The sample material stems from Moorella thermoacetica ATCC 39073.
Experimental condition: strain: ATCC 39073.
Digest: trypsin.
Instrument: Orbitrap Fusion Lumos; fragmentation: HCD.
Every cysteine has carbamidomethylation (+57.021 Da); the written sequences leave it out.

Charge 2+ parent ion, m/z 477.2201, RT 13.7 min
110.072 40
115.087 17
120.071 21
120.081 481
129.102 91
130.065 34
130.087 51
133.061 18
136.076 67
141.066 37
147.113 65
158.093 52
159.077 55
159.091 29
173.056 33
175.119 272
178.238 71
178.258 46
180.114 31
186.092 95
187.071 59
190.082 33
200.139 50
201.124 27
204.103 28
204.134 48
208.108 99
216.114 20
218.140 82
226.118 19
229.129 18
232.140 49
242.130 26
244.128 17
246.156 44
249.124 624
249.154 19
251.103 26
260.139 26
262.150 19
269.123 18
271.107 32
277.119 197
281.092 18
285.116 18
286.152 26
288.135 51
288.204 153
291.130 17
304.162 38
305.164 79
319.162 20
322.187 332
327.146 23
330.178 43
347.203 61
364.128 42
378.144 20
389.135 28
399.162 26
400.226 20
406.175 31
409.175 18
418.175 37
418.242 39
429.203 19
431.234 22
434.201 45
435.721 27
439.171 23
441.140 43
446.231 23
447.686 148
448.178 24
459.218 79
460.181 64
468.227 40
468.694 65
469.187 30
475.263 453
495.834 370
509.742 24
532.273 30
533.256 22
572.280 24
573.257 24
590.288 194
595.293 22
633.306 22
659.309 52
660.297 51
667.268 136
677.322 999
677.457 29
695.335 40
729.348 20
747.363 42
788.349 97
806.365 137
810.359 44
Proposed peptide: FESDGATAR
ID confidence: firm, 99%
Alternative assignments: none found
PTMs: none; Molecular formula: C39H60N12O16; Theoretical neutral mass: 952.4250 Da; Error: +0.7 ppm; Backbone bonds with an ion: 8 of 8; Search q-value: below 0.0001; Neutral mass: 952.426 Da; Stretches of unproven order: none
Annotated peaks: 175.119 y1 +R, 246.156 y2 +A, 347.203 y3 +T, 418.242 y4 +A, 475.263 y5 +G, 590.288 y6 +D, 677.322 y7 +S, 806.365 y8 +E, 277.119 b2 +FE, 158.093 y1-NH3, 229.129 y2-NH3, 330.178 y3-NH3, 400.226 y4-H2O, 572.280 y6-H2O, 659.309 y7-H2O, 660.297 y7-NH3, 788.349 y8-H2O, 249.124 a2, 173.056 int(DG), 226.118 int(ATA-H2O), 244.128 int(ATA), 120.081 F immonium